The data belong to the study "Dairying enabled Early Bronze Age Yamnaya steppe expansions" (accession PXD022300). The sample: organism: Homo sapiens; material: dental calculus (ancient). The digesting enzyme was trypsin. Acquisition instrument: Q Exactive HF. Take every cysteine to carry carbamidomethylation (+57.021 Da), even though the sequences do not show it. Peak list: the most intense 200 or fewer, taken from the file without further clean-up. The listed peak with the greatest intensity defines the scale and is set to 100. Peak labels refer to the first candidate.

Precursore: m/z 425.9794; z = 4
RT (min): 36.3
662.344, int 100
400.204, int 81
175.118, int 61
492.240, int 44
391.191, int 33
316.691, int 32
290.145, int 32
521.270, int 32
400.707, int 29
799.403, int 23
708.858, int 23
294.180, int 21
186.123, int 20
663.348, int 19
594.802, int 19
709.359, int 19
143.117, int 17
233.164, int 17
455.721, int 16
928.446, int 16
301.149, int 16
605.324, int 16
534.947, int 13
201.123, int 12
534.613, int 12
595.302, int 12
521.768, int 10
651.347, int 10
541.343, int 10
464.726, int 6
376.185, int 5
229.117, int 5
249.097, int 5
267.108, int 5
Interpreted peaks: y1 = 175.118; int GK = 186.123; int DL-CO = 201.123; int DL = 229.117; int Q[Deamidated]H = 267.108; y2 = 290.145; int GKD = 301.149; int DLF = 376.185; y3 = 391.191; y7^2 = 400.204; y7^2 13C = 400.707; y8-H2O^2 = 455.721; y8^2 = 464.726; y4 = 492.240; y9^2 = 521.270; y9^2 13C = 521.768; y14^3 = 534.613; y14^3 13C = 534.947; y10^2 = 594.802; y10^2 13C = 595.302; y5 = 605.324; y11^2 = 651.347; y6 = 662.344; y6 13C = 663.348; y12^2 = 708.858; y12^2 13C = 709.359; y7 = 799.403; y8 = 928.446
Sequences that fit:
#1 VGKDLFIQ[Deamidated]HGLTTN[Deamidated]R (99%)
Chemical formula: C75H121N21O24; Calculated monoisotopic mass: 1699.8893 Da; Precursor mass error: -0.5 ppm; Explained intensity: 87%; Order not shown by the fragments: G2-K3